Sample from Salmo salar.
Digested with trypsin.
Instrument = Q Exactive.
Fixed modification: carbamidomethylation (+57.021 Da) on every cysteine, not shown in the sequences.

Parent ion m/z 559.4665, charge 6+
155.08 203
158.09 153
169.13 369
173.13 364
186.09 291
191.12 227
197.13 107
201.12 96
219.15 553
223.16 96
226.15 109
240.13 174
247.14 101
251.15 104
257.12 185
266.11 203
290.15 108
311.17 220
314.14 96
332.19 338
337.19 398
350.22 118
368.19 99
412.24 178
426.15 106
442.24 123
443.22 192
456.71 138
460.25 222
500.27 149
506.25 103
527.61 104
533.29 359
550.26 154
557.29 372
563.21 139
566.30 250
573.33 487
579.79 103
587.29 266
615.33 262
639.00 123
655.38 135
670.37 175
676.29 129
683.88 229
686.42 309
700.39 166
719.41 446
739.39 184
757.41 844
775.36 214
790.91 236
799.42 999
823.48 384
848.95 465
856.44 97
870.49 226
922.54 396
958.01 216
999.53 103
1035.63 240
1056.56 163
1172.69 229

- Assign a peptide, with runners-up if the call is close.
  SLKEELGIEGPVNAAFVCAGHHIVHIIQGQK (high, 99%)

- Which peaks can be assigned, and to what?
    799.42 y14²⁺
  757.41 b7
  219.15 internal-FV-CO
  573.33 y5
  848.95 y15²⁺
  719.41 y13²⁺
  922.54 y8
  823.48 y7
  169.13 internal-PV-CO
  173.13 a2
  533.29 y14³⁺
  332.19 y3
  686.42 y6
  186.09 internal-NA
  615.33 y16³⁺
  566.30 y15³⁺
  1035.63 y9
  790.91 y14-NH3²⁺
  683.88 y12²⁺
  1172.69 y10
  870.49 b8
  460.25 y4
  311.17 internal-PVN
  958.01 y17²⁺
  155.08 internal-GP
  443.22 y4-NH3
  257.12 internal-NAA
  739.39 b7-H2O
  412.24 y7²⁺
  700.39 b6
  1056.56 b10
  158.09 internal-NA-CO
  500.27 b9²⁺
  655.38 y11²⁺
  442.24 y4-H2O
  639.00 y17³⁺
  350.22 internal-HIV
  290.15 internal-AAF
  197.13 internal-PV
  426.15 internal-CAGH
  251.15 internal-HI
  999.53 b9
  247.14 internal-FV
  368.19 internal-GPVN
  201.12 b2
  223.16 internal-HI-CO

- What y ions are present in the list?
  y3, y4, y5, y6, y7, y8, y9, y10, y11, y12, y13, y14, y15, y16 and y17.